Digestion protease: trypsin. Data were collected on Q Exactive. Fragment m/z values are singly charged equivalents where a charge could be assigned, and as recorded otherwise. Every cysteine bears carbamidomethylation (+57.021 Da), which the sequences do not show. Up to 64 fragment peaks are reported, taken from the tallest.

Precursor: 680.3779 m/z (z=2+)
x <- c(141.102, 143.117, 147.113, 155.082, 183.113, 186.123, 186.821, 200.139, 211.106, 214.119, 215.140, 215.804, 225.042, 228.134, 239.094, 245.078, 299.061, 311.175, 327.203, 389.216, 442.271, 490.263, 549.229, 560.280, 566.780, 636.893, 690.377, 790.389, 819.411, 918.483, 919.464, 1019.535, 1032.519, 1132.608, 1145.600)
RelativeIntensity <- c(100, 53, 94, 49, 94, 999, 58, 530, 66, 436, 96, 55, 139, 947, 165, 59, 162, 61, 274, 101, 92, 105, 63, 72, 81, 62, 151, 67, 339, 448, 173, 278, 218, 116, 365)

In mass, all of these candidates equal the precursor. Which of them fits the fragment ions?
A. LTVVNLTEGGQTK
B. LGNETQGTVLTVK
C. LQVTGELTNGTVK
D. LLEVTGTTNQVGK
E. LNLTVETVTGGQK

Answer: E

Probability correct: 99%
Labelled peaks: {"y1": 147.11, "a2": 200.14, "b2-17": 211.11, "int LT": 215.14, "b2": 228.13, "y4": 389.22, "b4": 442.27, "y5": 490.26, "y7": 690.38, "y8": 819.41, "y9": 918.48, "y10": 1019.54, "y11": 1132.61}